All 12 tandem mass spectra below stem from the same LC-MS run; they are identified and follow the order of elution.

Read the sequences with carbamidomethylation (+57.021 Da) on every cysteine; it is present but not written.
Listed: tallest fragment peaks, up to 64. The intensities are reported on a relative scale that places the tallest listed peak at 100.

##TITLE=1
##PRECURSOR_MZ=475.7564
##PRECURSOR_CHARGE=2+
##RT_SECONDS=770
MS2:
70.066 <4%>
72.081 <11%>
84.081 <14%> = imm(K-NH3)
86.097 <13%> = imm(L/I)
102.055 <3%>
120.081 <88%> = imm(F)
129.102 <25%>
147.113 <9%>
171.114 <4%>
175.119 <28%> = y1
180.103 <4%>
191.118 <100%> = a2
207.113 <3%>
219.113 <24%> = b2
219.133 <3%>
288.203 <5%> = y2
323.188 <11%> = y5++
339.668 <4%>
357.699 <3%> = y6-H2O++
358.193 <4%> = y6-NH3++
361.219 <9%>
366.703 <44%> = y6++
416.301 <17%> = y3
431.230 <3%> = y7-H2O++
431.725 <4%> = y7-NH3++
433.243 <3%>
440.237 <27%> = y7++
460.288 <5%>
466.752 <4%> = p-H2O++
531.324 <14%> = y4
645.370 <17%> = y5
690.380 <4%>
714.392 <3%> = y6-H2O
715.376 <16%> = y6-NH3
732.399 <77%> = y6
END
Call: AFSNDKIR
ID confidence: 99%
Chemical formula: C41H67N13O13
Calculated mass: 949.4981 Da
Precursor mass error: +0.1 ppm
Backbone bonds with an ion: 7 of 7

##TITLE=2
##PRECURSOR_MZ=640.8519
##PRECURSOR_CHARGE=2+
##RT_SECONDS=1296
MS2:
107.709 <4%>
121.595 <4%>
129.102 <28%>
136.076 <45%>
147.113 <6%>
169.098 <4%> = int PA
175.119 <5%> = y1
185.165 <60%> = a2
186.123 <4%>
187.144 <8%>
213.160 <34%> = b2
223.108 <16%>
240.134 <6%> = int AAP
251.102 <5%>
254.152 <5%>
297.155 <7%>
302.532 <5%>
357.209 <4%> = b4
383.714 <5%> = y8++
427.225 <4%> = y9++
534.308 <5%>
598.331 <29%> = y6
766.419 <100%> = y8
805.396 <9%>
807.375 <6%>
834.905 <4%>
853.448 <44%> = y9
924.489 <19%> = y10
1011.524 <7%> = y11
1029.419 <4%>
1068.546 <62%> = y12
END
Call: IVGSASPAPSAAPR
ID confidence: 99%
Chemical formula: C55H93N17O18
Calculated mass: 1279.6884 Da
Precursor mass error: +0.6 ppm
Backbone bonds with an ion: 7 of 13

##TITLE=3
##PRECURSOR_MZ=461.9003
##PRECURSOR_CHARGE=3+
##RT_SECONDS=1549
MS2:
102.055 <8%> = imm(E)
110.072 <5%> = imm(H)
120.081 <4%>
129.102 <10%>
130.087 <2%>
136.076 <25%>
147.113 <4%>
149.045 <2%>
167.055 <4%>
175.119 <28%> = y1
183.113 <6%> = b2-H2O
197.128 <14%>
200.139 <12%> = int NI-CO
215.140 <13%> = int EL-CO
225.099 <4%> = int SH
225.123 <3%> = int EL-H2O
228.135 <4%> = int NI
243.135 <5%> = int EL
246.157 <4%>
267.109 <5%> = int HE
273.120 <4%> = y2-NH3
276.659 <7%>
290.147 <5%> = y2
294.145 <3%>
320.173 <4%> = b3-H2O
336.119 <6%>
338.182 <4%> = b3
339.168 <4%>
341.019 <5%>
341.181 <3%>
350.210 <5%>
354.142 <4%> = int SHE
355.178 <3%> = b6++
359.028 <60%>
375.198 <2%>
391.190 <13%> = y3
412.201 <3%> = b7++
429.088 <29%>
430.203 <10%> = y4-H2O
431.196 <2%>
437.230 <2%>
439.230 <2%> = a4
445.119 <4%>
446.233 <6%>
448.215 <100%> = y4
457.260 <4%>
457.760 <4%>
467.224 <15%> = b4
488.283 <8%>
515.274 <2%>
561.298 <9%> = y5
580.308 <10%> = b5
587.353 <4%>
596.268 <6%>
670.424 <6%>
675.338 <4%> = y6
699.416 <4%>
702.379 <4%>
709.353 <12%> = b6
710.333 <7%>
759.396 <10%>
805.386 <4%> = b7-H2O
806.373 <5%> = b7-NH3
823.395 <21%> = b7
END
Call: LSHELENIGTDR
ID confidence: 99%
Chemical formula: C57H94N18O22
Calculated mass: 1382.6790 Da
Precursor mass error: +0.0 ppm
Backbone bonds with an ion: 9 of 11

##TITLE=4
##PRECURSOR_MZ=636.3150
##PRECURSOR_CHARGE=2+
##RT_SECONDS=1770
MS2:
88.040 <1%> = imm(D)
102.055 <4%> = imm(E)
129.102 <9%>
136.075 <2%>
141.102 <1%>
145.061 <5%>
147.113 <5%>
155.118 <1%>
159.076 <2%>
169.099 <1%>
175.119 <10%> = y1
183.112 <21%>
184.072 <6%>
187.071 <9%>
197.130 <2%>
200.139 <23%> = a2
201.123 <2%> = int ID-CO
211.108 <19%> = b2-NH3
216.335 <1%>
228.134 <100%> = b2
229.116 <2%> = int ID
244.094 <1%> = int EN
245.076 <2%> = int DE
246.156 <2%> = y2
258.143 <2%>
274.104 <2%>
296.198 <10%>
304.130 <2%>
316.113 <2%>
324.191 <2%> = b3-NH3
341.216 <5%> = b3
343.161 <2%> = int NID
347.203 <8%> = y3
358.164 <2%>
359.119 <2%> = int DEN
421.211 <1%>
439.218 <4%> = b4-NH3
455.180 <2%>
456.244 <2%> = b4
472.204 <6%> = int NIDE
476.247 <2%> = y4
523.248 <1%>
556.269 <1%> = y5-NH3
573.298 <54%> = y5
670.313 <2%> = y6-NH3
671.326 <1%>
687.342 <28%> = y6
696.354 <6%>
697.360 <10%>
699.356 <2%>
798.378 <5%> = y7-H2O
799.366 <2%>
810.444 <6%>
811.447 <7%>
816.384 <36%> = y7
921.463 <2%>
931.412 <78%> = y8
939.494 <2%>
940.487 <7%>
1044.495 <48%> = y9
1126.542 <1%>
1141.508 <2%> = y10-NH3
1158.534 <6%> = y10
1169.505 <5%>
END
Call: LNIDENPETAR
ID confidence: 99%
Chemical formula: C52H86N16O21
Calculated mass: 1270.6153 Da
Precursor mass error: +0.1 ppm
Backbone bonds with an ion: 10 of 10

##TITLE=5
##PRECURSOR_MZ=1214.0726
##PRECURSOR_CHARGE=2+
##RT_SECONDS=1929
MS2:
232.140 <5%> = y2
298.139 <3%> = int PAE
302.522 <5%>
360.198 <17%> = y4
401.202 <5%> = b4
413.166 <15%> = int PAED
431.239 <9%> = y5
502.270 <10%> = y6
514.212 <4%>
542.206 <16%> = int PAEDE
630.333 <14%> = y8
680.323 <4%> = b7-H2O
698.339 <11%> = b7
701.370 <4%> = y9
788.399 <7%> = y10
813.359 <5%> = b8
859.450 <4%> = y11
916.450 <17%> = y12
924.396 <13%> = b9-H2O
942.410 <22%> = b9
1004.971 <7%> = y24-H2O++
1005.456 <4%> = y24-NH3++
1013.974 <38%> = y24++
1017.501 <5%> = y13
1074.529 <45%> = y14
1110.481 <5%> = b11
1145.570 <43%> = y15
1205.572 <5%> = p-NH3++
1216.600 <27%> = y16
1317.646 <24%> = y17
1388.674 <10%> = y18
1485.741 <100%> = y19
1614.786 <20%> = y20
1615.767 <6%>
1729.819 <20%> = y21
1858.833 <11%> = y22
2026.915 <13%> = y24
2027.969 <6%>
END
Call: LGETPAEDEPATAAGTGASAGAAAGAGR
ID confidence: 99%
Chemical formula: C98H159N31O41
Calculated mass: 2426.1310 Da
Precursor mass error: -0.1 ppm
Backbone bonds with an ion: 20 of 27

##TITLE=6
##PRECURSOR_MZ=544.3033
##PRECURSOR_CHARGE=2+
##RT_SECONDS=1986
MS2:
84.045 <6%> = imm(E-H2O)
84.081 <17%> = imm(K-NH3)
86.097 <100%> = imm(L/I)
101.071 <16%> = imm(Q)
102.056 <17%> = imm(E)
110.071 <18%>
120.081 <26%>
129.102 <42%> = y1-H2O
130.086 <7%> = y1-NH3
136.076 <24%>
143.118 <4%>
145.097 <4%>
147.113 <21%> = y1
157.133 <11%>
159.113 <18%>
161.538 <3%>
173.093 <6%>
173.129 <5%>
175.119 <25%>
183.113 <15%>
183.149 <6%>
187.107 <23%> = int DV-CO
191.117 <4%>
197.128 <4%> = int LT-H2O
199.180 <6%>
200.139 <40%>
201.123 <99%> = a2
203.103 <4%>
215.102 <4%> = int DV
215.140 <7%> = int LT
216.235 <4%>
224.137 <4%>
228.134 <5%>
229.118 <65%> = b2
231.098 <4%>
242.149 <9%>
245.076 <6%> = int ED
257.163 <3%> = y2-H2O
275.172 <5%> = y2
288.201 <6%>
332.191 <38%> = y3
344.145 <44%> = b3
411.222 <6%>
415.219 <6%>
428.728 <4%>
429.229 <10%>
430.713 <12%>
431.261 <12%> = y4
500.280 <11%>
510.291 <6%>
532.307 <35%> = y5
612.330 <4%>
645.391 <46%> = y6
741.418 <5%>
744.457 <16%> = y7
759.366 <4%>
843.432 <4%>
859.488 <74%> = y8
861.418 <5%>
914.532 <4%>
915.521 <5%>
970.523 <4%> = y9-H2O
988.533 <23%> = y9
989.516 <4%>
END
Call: VEDVLTVGQK
ID confidence: 99%
Chemical formula: C47H82N12O17
Calculated mass: 1086.5921 Da
Precursor mass error: -0.0 ppm
Backbone bonds with an ion: 9 of 9

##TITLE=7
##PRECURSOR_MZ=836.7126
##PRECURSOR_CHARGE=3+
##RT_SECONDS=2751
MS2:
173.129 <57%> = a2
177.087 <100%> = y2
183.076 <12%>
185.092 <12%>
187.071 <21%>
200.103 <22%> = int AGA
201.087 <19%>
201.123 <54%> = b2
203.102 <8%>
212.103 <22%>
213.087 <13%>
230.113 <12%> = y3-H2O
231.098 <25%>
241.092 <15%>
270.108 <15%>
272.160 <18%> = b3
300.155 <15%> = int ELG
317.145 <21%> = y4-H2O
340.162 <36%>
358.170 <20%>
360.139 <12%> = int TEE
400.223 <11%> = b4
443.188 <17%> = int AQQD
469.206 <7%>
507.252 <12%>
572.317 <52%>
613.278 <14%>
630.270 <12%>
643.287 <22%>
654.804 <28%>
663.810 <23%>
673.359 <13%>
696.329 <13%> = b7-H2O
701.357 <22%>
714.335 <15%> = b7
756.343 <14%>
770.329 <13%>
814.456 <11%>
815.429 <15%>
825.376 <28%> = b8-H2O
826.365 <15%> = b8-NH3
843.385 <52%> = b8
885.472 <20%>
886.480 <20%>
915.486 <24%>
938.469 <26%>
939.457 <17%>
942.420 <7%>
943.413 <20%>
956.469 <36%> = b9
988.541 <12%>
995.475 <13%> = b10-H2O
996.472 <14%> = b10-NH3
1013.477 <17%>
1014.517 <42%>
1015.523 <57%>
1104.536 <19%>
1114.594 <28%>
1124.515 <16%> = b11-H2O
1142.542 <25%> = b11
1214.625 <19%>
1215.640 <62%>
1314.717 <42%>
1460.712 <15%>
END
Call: TVAQQDAELGETTEATEEAGAASASA
ID confidence: 90%
Chemical formula: C100H162N28O47
Calculated mass: 2507.1147 Da
Precursor mass error: +0.5 ppm
Backbone bonds with an ion: 8 of 25

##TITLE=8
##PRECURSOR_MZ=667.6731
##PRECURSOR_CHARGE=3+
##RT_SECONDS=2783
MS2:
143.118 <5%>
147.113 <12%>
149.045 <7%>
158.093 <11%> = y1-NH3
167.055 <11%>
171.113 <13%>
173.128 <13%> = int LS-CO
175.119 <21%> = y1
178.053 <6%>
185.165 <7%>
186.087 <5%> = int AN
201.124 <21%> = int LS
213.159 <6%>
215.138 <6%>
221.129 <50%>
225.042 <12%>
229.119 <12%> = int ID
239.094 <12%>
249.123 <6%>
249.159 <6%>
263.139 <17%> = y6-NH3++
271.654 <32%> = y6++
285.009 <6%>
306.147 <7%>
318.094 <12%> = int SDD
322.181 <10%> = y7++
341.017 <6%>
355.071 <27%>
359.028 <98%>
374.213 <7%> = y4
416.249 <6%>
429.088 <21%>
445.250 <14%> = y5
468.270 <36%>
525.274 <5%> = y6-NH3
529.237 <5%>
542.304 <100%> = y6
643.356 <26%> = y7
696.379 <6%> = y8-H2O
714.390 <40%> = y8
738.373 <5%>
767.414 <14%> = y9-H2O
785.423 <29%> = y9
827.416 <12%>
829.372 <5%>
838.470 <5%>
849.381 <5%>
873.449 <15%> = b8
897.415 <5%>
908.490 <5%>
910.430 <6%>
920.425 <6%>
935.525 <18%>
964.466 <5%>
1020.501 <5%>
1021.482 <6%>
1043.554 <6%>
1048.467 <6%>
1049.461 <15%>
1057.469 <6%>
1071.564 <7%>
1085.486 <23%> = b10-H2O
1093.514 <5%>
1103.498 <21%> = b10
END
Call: MKIDANLSDDLAATPAGAAR
ID confidence: 90%
Chemical formula: C83H141N25O30S
Calculated mass: 1999.9997 Da
Precursor mass error: -1.1 ppm
Backbone bonds with an ion: 9 of 19

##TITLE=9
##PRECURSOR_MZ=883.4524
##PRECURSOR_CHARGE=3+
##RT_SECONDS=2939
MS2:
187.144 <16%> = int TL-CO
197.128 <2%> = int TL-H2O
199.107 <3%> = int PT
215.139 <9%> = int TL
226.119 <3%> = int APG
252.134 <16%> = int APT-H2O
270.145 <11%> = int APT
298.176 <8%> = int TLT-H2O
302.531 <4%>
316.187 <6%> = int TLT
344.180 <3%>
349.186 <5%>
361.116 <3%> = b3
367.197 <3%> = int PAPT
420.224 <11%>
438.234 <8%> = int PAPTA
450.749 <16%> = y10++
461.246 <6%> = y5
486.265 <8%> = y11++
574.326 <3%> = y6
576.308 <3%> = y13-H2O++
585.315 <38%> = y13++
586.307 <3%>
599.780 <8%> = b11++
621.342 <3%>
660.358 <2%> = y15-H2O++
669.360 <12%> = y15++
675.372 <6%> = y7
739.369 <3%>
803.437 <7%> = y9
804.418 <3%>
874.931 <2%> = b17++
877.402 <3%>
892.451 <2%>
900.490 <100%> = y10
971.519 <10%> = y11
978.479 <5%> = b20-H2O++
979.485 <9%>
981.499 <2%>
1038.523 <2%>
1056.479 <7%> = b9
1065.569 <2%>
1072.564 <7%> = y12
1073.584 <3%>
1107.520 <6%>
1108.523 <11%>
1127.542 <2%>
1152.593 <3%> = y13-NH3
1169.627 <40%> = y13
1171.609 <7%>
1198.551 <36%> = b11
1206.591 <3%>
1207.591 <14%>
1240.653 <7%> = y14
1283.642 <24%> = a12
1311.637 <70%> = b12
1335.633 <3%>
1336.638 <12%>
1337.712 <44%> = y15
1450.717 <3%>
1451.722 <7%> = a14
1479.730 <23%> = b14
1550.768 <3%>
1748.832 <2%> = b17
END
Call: MDNLVDRPDAAIPAPTAPGATLTGAGR
ID confidence: 99%
Chemical formula: C112H186N34O38S
Calculated mass: 2647.3388 Da
Precursor mass error: -1.3 ppm
Backbone bonds with an ion: 13 of 26

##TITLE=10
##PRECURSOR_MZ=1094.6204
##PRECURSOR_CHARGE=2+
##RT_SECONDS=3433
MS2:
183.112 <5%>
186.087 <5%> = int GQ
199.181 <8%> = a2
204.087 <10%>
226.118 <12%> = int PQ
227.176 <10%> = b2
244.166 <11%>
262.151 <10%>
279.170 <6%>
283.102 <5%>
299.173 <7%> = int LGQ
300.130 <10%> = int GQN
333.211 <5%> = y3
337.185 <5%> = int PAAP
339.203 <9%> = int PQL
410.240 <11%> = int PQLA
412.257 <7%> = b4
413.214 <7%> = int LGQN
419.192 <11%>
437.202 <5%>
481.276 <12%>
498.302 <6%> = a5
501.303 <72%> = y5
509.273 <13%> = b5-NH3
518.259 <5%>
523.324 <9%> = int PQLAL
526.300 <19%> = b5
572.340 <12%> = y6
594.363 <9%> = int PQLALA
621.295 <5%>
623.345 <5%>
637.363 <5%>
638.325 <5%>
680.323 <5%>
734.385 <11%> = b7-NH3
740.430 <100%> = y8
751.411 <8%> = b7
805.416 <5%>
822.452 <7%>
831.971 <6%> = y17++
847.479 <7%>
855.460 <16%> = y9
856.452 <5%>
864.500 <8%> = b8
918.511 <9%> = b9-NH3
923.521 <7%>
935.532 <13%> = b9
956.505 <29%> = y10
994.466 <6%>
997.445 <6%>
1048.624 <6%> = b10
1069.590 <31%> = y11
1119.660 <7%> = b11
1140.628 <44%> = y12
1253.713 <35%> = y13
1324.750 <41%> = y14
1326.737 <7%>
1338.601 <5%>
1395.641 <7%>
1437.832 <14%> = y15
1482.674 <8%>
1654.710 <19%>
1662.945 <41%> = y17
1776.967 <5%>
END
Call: ILGQNPQLALALTDPAAPASVK
ID confidence: 99%
Chemical formula: C98H166N26O30
Calculated mass: 2187.2263 Da
Precursor mass error: -0.0 ppm
Backbone bonds with an ion: 14 of 21

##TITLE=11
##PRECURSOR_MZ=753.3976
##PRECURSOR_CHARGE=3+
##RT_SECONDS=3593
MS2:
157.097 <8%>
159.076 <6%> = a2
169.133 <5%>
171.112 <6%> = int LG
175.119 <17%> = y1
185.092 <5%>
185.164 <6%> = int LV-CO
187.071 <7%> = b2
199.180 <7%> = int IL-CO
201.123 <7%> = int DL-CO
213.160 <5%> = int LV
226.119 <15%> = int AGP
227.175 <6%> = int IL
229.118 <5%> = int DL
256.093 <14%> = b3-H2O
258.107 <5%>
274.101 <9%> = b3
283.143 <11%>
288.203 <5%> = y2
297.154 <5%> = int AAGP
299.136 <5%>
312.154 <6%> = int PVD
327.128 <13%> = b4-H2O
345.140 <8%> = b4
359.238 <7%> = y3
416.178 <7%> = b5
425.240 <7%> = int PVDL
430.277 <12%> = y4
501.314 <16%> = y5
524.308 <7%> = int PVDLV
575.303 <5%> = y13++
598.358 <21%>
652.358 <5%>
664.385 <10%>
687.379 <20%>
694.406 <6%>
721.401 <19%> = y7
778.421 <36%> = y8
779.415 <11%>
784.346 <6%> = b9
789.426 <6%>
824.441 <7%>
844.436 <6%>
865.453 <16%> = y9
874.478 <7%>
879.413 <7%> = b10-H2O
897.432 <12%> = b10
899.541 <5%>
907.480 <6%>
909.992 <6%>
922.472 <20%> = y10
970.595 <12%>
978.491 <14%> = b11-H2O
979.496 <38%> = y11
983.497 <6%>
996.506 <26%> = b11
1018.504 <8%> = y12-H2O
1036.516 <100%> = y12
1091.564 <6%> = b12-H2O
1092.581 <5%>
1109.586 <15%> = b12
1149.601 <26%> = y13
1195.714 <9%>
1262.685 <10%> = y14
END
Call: ADSAAGPVDLVILGGGSGGYAAALR
ID confidence: 99%
Chemical formula: C98H160N28O33
Calculated mass: 2257.1703 Da
Precursor mass error: +0.3 ppm
Backbone bonds with an ion: 19 of 24

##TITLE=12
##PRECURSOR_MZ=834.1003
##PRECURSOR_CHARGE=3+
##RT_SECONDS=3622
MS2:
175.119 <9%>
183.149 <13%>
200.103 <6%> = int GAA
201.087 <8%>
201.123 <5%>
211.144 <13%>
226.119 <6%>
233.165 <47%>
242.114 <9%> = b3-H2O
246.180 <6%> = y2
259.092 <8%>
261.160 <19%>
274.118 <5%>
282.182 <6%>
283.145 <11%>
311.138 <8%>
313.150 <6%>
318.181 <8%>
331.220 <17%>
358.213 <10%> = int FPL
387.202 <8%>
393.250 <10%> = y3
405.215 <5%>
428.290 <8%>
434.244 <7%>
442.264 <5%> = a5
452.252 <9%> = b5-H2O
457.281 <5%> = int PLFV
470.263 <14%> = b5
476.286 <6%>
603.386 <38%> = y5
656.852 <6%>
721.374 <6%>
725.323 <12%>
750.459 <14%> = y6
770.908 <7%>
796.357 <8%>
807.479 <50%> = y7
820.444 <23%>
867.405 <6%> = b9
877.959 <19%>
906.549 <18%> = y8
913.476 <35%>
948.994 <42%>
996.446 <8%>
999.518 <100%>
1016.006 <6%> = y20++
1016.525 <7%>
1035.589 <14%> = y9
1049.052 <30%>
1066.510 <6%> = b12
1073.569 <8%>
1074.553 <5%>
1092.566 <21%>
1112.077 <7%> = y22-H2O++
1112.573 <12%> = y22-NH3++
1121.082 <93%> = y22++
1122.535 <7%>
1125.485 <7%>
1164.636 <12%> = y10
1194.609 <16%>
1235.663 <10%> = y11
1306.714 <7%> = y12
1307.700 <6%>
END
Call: ASTPLPDGQGAAQAAEEVGFPLFVK
ID confidence: 90%
Chemical formula: C113H174N28O36
Calculated mass: 2499.2646 Da
Precursor mass error: +5.8 ppm
Backbone bonds with an ion: 14 of 24

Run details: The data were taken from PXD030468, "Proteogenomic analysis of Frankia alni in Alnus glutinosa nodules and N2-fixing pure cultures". The sample was prepared from Frankia alni. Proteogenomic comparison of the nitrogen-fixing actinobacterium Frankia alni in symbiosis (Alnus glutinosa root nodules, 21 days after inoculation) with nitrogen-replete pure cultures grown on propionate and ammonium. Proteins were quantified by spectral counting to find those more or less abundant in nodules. Peptides were generated by digestion with trypsin. Measured on Q Exactive HF.